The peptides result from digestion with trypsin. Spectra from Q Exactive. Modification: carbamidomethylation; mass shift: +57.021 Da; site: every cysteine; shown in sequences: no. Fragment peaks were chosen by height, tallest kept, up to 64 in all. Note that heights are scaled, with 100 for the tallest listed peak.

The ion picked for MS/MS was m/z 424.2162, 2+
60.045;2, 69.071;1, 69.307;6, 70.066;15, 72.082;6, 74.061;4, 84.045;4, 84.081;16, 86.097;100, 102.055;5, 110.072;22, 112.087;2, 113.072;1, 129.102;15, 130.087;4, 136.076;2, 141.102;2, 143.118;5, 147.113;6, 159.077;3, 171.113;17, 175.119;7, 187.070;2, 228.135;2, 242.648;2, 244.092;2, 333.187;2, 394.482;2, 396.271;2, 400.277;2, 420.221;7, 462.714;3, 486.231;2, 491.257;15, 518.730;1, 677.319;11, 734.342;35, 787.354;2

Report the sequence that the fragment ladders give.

The 2+ precursor at m/z 424.2162 corresponds to a neutral mass of 846.418 Da.

y-ion ladder, read starting at the C-terminus, from H2O plus a proton (19.018):
y1 175.119: +156.101 = R
y3 333.187: +158.068 = a gap, perhaps A + S, or G + T
y4 420.221: +87.034 = S
y5 491.257: +71.036 = A
y? 677.319: +186.062 = a gap, perhaps W, or A + D, or E + G
y? 734.342: +57.023 = G
How far from the last y ion to MH+? 113.08 = L/I

b ions read from the N-terminal end; the starting point is a proton (1.007):
b2 171.113: +170.106 = a gap, perhaps A + V, or G + L/I
b3 228.135: +57.022 = G

The complement of y 491.257 lies 129.04 from b 228.135: E

Partial sequence: LGGEAS<gap 158.068>R. Mass does not tell L from I, so L stands for either.

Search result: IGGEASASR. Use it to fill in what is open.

158.068 Da is AS, whose residues add up to 158.069.
Peptide mass: 846.420 Da (calculated).

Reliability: 0.99
Peak assignments: 60.045 = S immonium; 84.045 = E-H2O immonium; 86.097 = L/I immonium; 102.055 = E immonium; 112.087 = R-NH3 immonium; 143.118 = a2+; 159.077 = int. AS; 171.113 = b2+; 175.119 = y1+; 187.070 = int. GE; 228.135 = b3+; 244.092 = int. GGE; 333.187 = y3+; 420.221 = y4+; 491.257 = y5+; 677.319 = y7+; 734.342 = y8+